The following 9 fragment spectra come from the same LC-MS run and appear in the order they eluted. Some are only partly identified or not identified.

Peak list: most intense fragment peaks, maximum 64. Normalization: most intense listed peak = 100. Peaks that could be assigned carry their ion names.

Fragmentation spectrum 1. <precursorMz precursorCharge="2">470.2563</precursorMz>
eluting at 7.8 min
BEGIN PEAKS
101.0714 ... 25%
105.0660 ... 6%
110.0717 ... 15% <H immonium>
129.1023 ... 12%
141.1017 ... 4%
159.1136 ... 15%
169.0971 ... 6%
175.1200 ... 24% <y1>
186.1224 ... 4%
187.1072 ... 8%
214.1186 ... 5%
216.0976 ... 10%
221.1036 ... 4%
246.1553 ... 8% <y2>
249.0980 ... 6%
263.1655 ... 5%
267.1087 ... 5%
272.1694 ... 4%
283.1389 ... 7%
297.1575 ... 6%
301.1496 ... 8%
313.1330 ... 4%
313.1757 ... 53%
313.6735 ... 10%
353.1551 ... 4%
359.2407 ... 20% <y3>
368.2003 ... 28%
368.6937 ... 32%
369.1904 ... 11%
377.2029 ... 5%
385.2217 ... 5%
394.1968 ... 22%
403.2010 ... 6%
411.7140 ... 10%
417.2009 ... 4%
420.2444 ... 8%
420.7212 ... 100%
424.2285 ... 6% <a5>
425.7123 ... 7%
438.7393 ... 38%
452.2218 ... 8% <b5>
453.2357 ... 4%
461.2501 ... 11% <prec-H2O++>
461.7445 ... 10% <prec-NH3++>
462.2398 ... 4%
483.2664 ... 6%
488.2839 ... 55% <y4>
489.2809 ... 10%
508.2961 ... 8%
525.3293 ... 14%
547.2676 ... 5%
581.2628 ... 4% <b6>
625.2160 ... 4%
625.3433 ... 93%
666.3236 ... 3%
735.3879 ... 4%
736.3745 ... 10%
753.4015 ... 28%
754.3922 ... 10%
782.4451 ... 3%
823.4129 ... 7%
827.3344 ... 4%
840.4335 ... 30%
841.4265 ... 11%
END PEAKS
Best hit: GHGSLELAR, 35%
Measured neutral mass: 938.498 Da

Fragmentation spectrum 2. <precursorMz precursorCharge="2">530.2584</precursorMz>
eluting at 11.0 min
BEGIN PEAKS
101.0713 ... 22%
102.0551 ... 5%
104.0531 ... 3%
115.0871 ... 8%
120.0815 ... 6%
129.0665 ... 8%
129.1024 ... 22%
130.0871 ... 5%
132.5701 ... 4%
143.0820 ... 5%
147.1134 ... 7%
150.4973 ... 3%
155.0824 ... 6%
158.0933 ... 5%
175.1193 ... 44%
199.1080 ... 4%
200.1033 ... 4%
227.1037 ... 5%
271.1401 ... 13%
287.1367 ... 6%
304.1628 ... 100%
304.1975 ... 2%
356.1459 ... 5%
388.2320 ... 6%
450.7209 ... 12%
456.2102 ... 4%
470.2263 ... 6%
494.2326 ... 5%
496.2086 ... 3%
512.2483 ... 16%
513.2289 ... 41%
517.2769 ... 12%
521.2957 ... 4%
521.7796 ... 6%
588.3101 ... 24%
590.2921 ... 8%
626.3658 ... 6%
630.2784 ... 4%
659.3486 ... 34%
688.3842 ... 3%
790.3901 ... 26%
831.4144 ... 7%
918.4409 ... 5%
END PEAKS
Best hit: no peptide assigned
Measured neutral mass: 1058.502 Da

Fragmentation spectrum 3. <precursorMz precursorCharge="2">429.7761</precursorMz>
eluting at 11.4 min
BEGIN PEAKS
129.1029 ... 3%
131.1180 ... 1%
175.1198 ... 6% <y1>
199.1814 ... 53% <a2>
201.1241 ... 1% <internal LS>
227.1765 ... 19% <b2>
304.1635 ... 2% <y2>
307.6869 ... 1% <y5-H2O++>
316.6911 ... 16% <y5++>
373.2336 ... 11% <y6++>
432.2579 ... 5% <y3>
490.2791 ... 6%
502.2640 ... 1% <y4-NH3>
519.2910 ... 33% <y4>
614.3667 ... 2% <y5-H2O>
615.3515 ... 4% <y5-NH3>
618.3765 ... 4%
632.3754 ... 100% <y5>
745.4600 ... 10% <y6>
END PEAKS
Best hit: LILSKER, 98%
PTMs: none | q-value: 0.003 | Measured neutral mass: 857.538 Da | Residues the ladder does not order: none

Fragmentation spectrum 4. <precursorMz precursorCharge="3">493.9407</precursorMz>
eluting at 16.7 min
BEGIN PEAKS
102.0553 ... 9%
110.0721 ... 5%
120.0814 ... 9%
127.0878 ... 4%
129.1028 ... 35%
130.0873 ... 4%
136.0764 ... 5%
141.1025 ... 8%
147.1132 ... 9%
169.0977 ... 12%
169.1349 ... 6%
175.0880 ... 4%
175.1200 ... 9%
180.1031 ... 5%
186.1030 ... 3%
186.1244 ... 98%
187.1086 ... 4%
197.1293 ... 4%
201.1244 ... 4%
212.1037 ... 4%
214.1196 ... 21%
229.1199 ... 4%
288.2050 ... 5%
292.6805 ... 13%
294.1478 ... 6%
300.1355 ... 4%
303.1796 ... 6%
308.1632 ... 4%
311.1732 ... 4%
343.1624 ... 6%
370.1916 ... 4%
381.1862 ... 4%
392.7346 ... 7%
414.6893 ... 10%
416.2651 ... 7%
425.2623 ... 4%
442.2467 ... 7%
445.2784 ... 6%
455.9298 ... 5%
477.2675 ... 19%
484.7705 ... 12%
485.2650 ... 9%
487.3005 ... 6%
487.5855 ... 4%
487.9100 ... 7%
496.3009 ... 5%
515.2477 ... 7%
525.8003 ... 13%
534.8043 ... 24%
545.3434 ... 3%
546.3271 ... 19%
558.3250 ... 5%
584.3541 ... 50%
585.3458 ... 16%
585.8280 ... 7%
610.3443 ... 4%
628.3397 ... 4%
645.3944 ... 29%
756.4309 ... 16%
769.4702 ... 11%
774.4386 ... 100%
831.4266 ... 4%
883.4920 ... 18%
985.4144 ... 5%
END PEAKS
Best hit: unassigned
Measured neutral mass: 1478.800 Da

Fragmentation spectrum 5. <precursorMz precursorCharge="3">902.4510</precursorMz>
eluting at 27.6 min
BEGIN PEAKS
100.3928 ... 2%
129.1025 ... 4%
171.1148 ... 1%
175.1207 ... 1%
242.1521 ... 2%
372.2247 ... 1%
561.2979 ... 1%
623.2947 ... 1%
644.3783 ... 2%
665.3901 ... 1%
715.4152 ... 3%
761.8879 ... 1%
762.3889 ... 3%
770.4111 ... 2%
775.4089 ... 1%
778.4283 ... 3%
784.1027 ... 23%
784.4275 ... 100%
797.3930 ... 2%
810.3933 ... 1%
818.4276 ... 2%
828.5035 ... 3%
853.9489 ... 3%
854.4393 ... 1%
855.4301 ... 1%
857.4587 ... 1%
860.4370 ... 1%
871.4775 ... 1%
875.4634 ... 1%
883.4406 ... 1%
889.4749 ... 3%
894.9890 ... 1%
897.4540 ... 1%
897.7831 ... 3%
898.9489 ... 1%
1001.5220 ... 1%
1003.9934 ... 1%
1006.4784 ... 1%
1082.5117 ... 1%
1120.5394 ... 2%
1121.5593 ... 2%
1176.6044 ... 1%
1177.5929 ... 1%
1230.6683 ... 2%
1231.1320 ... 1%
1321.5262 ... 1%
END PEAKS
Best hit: no peptide assigned
Measured neutral mass: 2704.331 Da

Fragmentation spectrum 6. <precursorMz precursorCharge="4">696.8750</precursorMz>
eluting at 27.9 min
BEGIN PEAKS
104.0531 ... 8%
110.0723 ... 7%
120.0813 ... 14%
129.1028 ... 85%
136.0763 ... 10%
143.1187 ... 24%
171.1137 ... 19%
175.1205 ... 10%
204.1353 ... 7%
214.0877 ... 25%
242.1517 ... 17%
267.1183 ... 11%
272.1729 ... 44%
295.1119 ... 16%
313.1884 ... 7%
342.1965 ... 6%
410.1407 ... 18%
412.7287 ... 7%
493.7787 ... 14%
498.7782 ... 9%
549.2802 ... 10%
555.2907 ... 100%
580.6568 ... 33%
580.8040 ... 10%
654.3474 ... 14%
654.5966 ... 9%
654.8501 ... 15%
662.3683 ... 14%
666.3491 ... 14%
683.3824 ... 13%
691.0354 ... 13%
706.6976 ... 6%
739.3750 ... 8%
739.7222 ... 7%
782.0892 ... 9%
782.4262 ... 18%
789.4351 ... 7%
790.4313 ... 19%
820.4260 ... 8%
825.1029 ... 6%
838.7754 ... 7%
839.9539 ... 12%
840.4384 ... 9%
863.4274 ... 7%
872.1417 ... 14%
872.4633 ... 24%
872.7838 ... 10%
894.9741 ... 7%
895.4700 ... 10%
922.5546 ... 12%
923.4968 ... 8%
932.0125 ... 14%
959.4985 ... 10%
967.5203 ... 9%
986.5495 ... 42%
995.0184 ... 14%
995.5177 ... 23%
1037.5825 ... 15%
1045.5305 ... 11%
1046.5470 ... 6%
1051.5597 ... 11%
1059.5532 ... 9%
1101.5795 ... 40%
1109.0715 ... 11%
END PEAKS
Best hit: no reliable match
Measured neutral mass: 2783.471 Da

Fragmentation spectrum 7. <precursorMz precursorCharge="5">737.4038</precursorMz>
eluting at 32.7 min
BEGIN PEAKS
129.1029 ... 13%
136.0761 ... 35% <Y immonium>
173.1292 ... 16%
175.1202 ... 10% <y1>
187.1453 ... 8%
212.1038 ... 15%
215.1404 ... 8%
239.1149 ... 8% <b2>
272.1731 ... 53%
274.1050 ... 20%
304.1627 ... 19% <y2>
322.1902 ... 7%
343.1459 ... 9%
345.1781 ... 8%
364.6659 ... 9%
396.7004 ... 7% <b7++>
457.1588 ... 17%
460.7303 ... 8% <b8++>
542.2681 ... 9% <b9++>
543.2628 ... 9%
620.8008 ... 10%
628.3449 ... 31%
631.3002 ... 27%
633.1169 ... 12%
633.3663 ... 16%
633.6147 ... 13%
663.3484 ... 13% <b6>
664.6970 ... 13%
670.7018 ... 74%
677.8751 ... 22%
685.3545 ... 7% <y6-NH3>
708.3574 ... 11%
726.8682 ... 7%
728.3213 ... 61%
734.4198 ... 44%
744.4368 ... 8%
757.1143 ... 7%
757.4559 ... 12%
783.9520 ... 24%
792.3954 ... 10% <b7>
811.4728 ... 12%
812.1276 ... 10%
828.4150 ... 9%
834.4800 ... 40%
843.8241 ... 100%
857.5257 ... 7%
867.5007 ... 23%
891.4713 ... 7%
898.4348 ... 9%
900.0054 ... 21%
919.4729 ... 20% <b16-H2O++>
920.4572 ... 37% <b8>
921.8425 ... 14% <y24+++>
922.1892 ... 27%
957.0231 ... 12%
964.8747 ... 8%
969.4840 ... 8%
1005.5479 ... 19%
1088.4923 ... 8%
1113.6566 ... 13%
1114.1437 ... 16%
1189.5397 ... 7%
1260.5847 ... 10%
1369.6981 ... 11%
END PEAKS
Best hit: THPDVLEQYAPYGLTK[Acetyl]PIPANLRNHLGLIDER, 60%
Measured neutral mass: 3681.983 Da
Likely also present: SADVGADLVGKVEAGIPEDDPR (3+, m/z 737.37): 272.1731 = y2; 274.1050 = b3; 728.3213 = y6; 828.4150 = b9; 898.4348 = y8; 1369.6981 = b15

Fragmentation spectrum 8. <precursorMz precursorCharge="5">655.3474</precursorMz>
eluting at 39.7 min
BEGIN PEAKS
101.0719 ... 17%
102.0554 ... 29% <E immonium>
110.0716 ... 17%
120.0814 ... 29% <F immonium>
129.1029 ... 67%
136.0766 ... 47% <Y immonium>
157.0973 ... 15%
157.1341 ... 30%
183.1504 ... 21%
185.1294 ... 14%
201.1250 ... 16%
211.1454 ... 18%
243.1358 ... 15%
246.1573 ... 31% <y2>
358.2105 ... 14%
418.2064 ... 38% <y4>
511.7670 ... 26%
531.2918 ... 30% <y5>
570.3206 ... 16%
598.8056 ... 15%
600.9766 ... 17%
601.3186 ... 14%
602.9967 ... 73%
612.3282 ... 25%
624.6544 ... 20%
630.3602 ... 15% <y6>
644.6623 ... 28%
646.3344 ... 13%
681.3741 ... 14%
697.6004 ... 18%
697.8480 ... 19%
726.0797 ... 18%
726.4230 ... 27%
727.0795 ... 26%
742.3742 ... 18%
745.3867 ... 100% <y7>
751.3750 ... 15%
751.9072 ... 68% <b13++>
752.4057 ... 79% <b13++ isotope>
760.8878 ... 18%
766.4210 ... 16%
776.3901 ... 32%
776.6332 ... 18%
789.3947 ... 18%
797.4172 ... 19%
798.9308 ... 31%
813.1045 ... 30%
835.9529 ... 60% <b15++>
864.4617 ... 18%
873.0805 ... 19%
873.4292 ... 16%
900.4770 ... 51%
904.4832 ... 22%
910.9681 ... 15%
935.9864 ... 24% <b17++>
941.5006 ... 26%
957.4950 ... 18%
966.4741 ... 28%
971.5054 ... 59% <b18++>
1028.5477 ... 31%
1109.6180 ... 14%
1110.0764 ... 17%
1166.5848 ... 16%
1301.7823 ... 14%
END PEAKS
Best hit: FTK[Acetyl]ETIEDLRGGLPAEAALYNPVDVLGDAR, 70%; else [Acetyl]-FTKETIEDLRGGLPAEAALYNPVDVLGDAR, 20%
Measured neutral mass: 3271.701 Da

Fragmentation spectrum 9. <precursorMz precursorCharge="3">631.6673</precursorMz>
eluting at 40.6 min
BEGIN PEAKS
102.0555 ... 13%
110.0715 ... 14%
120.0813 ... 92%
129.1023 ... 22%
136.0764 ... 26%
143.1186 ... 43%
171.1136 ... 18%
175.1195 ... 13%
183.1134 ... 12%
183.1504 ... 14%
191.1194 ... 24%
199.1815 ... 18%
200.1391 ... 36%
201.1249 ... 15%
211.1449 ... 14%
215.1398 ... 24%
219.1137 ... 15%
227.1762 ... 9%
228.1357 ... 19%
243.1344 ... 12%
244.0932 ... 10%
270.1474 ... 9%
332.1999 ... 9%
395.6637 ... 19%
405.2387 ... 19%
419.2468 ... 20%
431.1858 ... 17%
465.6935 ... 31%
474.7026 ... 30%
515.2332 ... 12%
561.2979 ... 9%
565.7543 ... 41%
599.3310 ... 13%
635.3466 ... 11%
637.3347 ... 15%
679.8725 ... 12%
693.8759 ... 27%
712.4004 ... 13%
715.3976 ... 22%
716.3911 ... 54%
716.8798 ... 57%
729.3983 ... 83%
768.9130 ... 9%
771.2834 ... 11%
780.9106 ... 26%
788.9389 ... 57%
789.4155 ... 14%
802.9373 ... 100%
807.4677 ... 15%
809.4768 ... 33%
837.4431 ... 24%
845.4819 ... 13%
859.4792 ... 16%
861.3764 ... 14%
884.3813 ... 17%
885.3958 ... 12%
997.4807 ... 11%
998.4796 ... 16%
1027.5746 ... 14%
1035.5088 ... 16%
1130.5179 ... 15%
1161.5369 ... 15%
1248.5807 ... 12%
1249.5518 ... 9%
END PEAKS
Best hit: not identified
Measured neutral mass: 1891.980 Da

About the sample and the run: Organism: Desulfofundulus sp. TPOSR. Conditions of this sample: strain: TPOSR (DSM 110707); genome: GCF_011393055.1; material: cells; treatment: lactate (20 mM) as electron donor; time: mid-exponential phase. Digestion was done with trypsin. Instrument and fragmentation method: Orbitrap Exploris 480, HCD.